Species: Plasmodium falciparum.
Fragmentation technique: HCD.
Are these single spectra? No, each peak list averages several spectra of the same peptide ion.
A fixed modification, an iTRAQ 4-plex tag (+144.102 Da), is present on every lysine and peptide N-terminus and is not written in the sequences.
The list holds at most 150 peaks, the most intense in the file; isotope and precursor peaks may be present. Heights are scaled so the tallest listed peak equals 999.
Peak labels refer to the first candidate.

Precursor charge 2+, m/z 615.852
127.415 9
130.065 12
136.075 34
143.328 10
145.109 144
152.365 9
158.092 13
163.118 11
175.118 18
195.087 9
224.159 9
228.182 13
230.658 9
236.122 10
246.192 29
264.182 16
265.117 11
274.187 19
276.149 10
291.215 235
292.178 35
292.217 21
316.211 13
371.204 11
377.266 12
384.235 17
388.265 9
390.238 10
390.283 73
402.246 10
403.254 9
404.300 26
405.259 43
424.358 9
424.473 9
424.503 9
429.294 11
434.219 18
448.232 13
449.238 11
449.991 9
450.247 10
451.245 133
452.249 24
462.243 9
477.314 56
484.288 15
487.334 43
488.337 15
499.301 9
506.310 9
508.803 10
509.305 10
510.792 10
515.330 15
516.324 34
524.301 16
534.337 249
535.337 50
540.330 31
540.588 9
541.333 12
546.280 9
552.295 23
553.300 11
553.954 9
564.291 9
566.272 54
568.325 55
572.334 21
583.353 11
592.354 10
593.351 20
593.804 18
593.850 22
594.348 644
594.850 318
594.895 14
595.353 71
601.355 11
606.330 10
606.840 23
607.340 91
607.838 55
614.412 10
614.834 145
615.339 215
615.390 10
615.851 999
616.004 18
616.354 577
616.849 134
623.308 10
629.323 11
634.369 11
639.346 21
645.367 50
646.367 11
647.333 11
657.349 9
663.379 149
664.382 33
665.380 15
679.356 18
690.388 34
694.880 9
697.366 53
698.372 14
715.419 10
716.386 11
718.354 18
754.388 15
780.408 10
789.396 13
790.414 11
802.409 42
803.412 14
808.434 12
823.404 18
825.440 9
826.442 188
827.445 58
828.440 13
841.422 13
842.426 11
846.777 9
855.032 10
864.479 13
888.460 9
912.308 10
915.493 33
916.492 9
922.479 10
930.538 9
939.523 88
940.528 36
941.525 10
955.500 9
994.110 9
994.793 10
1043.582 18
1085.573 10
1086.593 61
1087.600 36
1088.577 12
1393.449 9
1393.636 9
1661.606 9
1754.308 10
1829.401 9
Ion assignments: 291.215 = y1+ +K; 390.283 = y2+ +V; 477.314 = y3+ +S; 534.337 = y4+ +G; 663.379 = y5+ +E; 826.442 = y6+ +Y; 939.523 = y7+ +I; 292.178 = b1+ +F; 405.259 = b2+ +I; 568.325 = b3+ +Y; 697.366 = b4+ +E; 754.388 = b5+ +G; 841.422 = b6+ +S; 274.187 = y1-NH3+; 516.324 = y4-H2O+; 645.367 = y5-H2O+; 808.434 = y6-H2O+; 679.356 = b4-H2O+; 823.404 = b6-H2O+; 922.479 = b7-H2O+; 264.182 = a1+; 377.266 = a2+; 540.330 = a3+; 606.840 = prec-H2O++; 607.340 = prec-NH3++; 615.851 = prec++; 136.075 = imm. Y; 145.109 = whole tag; 292.217 = y1+ isotope; 535.337 = y4+ isotope; 541.333 = a3+ isotope; 607.838 = prec-NH3++ isotope; 616.354 = prec++ isotope; 616.849 = prec++ 2nd isotope; 646.367 = y5-H2O+ isotope; 664.382 = y5+ isotope; 665.380 = y5+ 2nd isotope; 698.372 = b4+ isotope; 827.445 = y6+ isotope; 828.440 = y6+ 2nd isotope; 842.426 = b6+ isotope; 940.528 = y7+ isotope; 941.525 = y7+ 2nd isotope
Possible peptides:
1. FIYEGSVK - 99%
Mods: only the fixed ones | Molecular formula: C53[13C]6H91N11[15N]2O15 | Bond coverage: 7 of 7 | Residues whose order the peaks leave open: none